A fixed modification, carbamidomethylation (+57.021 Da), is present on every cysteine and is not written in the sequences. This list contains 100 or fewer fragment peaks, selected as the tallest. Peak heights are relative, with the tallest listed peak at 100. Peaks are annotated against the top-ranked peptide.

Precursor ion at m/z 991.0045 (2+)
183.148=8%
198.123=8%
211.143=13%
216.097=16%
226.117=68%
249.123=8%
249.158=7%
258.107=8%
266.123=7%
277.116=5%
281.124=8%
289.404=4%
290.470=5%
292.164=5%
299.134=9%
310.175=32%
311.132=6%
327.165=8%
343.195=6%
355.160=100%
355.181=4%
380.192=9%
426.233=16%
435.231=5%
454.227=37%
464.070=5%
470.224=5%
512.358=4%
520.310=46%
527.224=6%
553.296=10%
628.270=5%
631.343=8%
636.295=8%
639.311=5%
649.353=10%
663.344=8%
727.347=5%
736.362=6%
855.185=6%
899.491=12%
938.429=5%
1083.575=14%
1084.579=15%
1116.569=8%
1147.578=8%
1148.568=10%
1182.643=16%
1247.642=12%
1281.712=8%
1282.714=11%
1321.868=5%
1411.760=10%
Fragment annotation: y2 +YK (310.18); y4 +PL (520.31); y5 +E (649.35); y7 +HI (899.49); y9 +TM[Oxidation] (1147.58); b6 (636.30); y2-H2O (292.16); y5-H2O (631.34); y9-CH4SO (1083.58); y10-CH4SO (1182.64); y11-CH4SO (1281.71); y9-CH4SO M+1 (1084.58); y11-CH4SO M+1 (1282.71)
Peptide call: [Gln->pyro-Glu]-QAVPQEVVTM[Oxidation]HIEPLYK
Confidence: 90%
Modifications: cyclisation to pyroglutamate on the N-terminus and oxidation on M10 | Monoisotopic mass: 1980.0026 Da | Error: -4.1 ppm | Matched intensity: 28% | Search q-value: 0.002

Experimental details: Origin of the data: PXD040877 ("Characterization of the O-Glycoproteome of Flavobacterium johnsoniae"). The sample under study is from Flavobacterium johnsoniae UW101. The sample: strain: UW101; material: soluble fraction; extract: SDS-PAGE gel bands, trypsin digest. Protein digestion was performed with trypsin. Measured on Orbitrap Fusion Lumos.